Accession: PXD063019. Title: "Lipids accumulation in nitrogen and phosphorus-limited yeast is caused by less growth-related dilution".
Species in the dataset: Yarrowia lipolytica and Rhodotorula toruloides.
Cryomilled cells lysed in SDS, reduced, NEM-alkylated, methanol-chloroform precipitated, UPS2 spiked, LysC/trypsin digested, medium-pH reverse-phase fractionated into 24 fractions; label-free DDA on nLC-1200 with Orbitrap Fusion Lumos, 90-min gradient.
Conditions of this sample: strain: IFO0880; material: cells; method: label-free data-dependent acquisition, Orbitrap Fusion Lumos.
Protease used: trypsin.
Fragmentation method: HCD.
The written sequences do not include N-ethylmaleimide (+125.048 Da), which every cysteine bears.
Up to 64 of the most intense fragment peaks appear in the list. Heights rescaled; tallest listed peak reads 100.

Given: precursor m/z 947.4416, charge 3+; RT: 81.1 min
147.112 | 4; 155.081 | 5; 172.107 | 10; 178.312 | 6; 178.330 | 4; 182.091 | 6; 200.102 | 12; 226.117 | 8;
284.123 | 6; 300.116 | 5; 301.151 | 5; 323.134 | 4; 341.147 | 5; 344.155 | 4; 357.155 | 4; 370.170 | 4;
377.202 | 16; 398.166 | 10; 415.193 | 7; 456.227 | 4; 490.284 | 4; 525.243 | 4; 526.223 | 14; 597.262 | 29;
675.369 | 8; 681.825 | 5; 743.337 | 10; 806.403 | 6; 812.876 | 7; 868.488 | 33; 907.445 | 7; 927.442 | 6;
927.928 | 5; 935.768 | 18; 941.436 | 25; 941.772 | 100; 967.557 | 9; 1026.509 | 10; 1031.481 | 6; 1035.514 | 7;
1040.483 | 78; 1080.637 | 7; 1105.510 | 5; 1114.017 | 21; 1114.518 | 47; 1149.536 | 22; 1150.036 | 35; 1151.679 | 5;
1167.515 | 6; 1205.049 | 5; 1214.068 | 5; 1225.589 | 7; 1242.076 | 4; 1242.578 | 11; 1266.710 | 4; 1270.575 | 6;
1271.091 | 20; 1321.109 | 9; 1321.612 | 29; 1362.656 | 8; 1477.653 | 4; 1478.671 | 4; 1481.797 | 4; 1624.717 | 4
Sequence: QATGGQAFPQMVFDHW(+3.99)QTMGGAITEK
Estimated probability: 0.90
Runners-up: nothing close
PTMs: oxidation to kynurenine on W16
Calculated monoisotopic mass: 2839.3058 Da
Precursor error: -1.0 ppm
Bond coverage: 19 of 25
Neutral mass: 2839.303 Da
Fragment annotation: 147.112 = y1; 172.107 = a2; 182.091 = b2-H2O; 200.102 = b2; 226.117 = internal PQ; 284.123 = b3-NH3; 301.151 = b3; 341.147 = b4-NH3; 344.155 = internal TGGQ; 377.202 = y3; 398.166 = b5-NH3; 415.193 = b5; 456.227 = internal PQMV; 490.284 = y4; 525.243 = b6-H2O; 526.223 = b6-NH3; 597.262 = b7-NH3; 675.369 = y7; 681.825 = y12++; 743.337 = b8-H2O; 806.403 = y8; 812.876 = y14++; 907.445 = y9; 927.928 = y16++; 941.436 = parent-H2O+++; 941.772 = parent-NH3+++; 1031.481 = y18-H2O++; 1035.514 = y10; 1040.483 = y18++; 1105.510 = y19-NH3++; 1114.017 = y19++; 1114.518 = y19++ isotope; 1149.536 = y20++; 1150.036 = y20++ isotope; 1167.515 = b22-NH3++; 1205.049 = y21-NH3++; 1225.589 = y11; 1242.076 = y22++; 1242.578 = y22++ isotope; 1270.575 = y23++; 1321.109 = y24++; 1362.656 = y12; 1477.653 = y13; 1478.671 = b14; 1624.717 = y14